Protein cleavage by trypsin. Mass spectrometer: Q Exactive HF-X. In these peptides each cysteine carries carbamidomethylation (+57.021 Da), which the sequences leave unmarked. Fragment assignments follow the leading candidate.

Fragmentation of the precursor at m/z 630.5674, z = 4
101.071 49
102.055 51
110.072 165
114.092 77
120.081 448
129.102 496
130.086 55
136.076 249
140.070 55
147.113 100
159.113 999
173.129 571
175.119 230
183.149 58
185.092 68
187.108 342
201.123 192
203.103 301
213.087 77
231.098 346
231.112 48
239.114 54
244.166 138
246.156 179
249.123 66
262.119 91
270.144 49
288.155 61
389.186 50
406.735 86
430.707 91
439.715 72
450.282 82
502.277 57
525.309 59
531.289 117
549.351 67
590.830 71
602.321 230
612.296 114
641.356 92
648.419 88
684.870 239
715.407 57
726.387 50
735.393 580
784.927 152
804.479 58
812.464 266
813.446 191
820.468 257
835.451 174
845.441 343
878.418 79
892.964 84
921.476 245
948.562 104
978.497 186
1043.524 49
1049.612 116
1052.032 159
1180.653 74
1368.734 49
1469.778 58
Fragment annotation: 102.055 -> Imm-E; 120.081 -> Imm-F; 159.113 -> a2+; 173.129 -> VT-CO internal; 175.119 -> y1+; 187.108 -> b2+; 201.123 -> VT internal; 203.103 -> TE-CO internal; 213.087 -> TE-H2O internal; 231.098 -> TE internal; 262.119 -> FN internal; 270.144 -> b3-H2O+; 288.155 -> b3+; 450.282 -> y3+; 525.309 -> y9++; 549.351 -> y4+; 590.830 -> y10++; 641.356 -> y11++; 648.419 -> y5+; 684.870 -> y12++; 726.387 -> y13-H2O++; 735.393 -> y13++; 784.927 -> y14++; 820.468 -> y7+; 835.451 -> y15++; 892.964 -> y16++; 921.476 -> y17++; 948.562 -> y8+; 978.497 -> y18++; 1043.524 -> y19-NH3++; 1049.612 -> y9+; 1052.032 -> y19++; 1180.653 -> y10+; 1368.734 -> y12+; 1469.778 -> y13+
Candidates, best first: {"SVTEFNGDTVTSTMTKGDVVFKR": "confident, 99%"}
Monoisotopic mass: 2518.2374 Da
Precursor mass error: +1.2 ppm
Explained intensity: 65%
Bonds covered: 19 of 22
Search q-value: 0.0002
Measured neutral mass: 2518.240 Da
Residues whose order the peaks leave open: S1-V2, G17-D18, F21-K22